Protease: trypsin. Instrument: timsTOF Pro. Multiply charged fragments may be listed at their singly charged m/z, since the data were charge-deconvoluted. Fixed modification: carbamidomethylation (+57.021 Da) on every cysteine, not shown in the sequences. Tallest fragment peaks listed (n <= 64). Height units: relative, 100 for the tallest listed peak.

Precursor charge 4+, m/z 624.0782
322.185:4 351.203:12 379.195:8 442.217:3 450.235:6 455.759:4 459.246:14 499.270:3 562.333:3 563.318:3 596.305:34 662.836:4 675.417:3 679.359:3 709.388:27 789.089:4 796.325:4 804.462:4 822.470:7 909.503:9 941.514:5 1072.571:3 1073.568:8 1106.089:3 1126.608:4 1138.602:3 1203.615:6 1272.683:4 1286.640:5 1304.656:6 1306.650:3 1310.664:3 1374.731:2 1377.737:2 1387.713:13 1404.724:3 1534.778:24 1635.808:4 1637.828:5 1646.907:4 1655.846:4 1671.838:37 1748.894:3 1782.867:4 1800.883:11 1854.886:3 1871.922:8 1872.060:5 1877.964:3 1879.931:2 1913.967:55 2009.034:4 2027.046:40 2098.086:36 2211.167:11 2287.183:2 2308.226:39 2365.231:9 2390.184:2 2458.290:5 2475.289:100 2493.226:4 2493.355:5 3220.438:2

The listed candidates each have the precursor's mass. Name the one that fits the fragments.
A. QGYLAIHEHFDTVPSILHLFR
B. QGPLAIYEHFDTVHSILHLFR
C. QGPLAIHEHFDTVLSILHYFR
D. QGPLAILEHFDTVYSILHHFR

D fits best.

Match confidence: 0.99
Annotated peaks:
mz,ion
322.185,y2
459.246,y3
596.305,y4
709.388,y5
909.503,y7
1072.571,y8
1272.683,y10
1387.713,y11
1534.778,y12
1800.883,y14
1913.967,y15
2027.046,y16
2098.086,y17
2211.167,y18
1106.089,y18++
2308.226,y19
2365.231,y20
789.089,y20+++
822.470,b8
1671.838,b15
442.217,y3-NH3
1782.867,y14-H2O
2009.034,y16-H2O
379.195,b4-NH3
450.235,b5-NH3
562.333,b6-H2O
563.318,b6-NH3
675.417,b7-H2O
804.462,b8-H2O
941.514,b9-H2O
1203.615,b11-H2O
1304.656,b12-H2O
1404.724,b13-NH3